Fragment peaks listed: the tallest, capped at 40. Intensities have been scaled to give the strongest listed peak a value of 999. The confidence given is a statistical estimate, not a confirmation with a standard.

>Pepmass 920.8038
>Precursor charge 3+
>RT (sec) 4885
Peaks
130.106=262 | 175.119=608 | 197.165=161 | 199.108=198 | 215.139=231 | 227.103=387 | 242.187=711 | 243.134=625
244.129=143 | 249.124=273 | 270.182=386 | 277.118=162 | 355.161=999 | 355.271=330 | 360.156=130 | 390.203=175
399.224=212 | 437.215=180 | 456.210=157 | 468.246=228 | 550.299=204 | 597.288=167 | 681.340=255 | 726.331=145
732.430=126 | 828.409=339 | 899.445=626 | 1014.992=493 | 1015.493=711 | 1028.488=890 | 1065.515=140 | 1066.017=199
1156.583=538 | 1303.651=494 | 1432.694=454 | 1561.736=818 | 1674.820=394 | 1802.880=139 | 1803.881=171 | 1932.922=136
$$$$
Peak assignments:
y1 175.119
TP internal 199.108
IE-CO internal 215.139
PE internal 227.103
b2 242.187
IE internal 243.134
FT internal 249.124
EF internal 277.118
PEQ internal 355.161
b3 355.271
IEF internal 390.203
y3 437.215
TPEQ internal 456.210
PEQI internal 468.246
y4 550.299
PEQIE internal 597.288
y5 681.340
PEQIEE internal 726.331
b6 732.430
y6 828.409
y7 899.445
y16(2+) 1014.992
y16(2+) isotope 1015.493
y8 1028.488
y17(2+) 1065.515
y17(2+) isotope 1066.017
y9 1156.583
y10 1303.651
y11 1432.694
y12 1561.736
y13 1674.820
y14 1802.880
y14 isotope 1803.881
Candidate: IKIEFTPEQIEEFKEAFMLFDR
Est. probability: 99%
Lower-ranked matches: nothing close
Modified residues: none | Molecular formula: C129H194N28O37S | Theoretical neutral mass: 2759.3880 Da | Precursor error: +0.6 ppm | Intensity explained: 90% | Protein: Myosin light chain 3 (MYL3, P08590) | Residues: 42-63 | Precursor neutral mass: 2759.390 Da | Order not fixed by the main ion series: I1-K2, E4-F5, P7-E8, F20-D21

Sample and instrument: Source organism: Homo sapiens. Digestion of the proteins employed trypsin. Fragmentation | HCD.